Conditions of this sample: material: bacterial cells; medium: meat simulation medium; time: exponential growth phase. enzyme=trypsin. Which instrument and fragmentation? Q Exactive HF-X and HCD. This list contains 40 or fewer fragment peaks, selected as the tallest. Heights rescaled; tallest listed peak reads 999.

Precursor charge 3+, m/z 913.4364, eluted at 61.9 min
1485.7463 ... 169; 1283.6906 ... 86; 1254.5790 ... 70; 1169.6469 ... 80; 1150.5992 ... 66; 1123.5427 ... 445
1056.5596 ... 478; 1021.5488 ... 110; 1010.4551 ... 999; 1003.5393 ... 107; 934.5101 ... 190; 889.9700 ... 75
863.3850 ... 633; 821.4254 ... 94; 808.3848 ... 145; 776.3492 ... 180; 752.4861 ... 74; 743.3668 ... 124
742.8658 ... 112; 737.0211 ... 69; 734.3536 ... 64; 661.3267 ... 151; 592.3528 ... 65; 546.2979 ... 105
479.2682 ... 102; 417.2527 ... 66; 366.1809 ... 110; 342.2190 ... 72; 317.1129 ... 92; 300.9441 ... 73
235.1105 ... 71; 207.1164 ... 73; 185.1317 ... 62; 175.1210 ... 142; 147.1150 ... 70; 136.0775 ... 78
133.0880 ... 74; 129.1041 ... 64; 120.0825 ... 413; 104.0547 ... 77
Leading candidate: IDHLLDNLSFSDNMLFSDDELER
Reliability: 99%
PTMs: none
Chemical formula: C118H180N30O43S
Monoisotopic mass: 2737.2541 Da
Bonds covered: 15 of 22
From protein: Aldo/keto reductase (KII88_07465, A0AB35G0I0)
Taxon: Leuconostoc gelidum
Stretches of unproven order: I1-H3, D6-N7, F10-N13, L21-E22
Peak identities:
104.0547: imm. M
120.0825: imm. F
175.1210: y1
207.1164: int SF-CO
235.1105: int SF
317.1129: int SDN
366.1809: b3
417.2527: y3
479.2682: b4
546.2979: y4
592.3528: b5
661.3267: y5
734.3536: b13-NH3²⁺
742.8658: b13²⁺
743.3668: b13²⁺ 13C
776.3492: y6
808.3848: b14²⁺
821.4254: b7
863.3850: y7
934.5101: b8
1003.5393: b9-H2O
1010.4551: y8
1021.5488: b9
1123.5427: y9
1150.5992: b10-H2O
1254.5790: y10